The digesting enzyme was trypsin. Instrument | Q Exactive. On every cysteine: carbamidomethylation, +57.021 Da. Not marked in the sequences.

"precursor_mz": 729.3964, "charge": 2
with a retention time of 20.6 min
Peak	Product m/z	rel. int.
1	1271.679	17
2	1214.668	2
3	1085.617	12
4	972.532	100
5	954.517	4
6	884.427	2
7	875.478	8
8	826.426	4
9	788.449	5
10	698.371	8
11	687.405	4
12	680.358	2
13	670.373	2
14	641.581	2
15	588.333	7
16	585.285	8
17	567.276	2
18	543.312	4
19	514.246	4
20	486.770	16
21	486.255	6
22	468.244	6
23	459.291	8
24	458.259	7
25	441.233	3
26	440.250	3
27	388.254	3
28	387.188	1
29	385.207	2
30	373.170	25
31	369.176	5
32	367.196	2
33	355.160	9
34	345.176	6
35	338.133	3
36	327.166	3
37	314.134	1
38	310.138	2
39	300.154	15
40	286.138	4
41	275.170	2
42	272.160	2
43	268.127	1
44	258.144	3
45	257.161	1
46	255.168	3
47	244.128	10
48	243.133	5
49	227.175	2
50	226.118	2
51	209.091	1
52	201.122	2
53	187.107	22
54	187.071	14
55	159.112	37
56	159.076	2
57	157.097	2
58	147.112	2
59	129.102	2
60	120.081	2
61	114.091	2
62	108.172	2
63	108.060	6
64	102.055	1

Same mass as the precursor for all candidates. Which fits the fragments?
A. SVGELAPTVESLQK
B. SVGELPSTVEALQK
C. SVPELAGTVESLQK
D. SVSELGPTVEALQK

Option B: SVGELPSTVEALQK. b and y ions matched to peaks: 13 for A, 18 for B, 5 for C and 9 for D.

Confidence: near certain, 99%
Annotated peaks: imm E = 102.055, y1-H2O = 129.102, y1 = 147.112, internal VG = 157.097, internal GE-CO = 159.076, a2 = 159.112, internal GE = 187.071, b2 = 187.107, internal TV = 201.122, b3-H2O = 226.118, internal EL = 243.133, b3 = 244.128, y2-H2O = 257.161, y2-NH3 = 258.144, internal VGE-H2O = 268.127, y2 = 275.170, internal VGE = 286.138, internal GEL = 300.154, a4 = 345.176, b4-H2O = 355.160, b4 = 373.170, internal PSTV = 385.207, y3 = 388.254, a5 = 458.259, y4 = 459.291, b5-H2O = 468.244, b5 = 486.255, y9++ = 486.770, internal PSTVE = 514.246, y10++ = 543.312, internal PSTVEA = 585.285, y5 = 588.333, y6-NH3 = 670.373, y6 = 687.405, y7 = 788.449, y8 = 875.478, y9-H2O = 954.517, y9 = 972.532, y10 = 1085.617, y11 = 1214.668, y12 = 1271.679